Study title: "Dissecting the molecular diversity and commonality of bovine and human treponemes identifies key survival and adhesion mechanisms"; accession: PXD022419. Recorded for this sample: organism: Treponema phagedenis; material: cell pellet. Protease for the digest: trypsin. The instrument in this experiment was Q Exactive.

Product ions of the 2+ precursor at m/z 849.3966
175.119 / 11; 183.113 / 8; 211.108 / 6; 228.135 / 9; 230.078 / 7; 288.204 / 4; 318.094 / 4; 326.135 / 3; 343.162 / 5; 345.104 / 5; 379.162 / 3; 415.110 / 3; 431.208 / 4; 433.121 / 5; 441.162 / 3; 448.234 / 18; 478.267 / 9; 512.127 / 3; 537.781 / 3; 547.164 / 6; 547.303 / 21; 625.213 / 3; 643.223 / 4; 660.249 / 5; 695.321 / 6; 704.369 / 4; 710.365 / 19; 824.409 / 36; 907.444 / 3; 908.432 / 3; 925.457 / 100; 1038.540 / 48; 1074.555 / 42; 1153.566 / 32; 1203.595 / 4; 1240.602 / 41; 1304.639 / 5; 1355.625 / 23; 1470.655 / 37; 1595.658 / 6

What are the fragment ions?
y7: 925.457
y8: 1038.540
y10: 1240.602
y12: 1470.655
y6: 824.409
y9: 1153.566
y11: 1355.625
y4: 547.303
y5: 710.365
y3: 448.234
y1: 175.119
b2: 228.135
int. ND: 230.078
b2-NH3: 211.108
int. NDD: 345.104
int. DDSD: 433.121
b6: 660.249
b3: 343.162
y3-NH3: 431.208
y2: 288.204
b6-NH3: 643.223
int. DDS: 318.094
y7-H2O: 907.444
b4-NH3: 441.162
y7-NH3: 908.432
b3-NH3: 326.135
int. TNY: 379.162

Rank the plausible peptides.
LNDDSDITNYVC[+57.0215]LR
Chance of being right: 0.99
Other contenders: none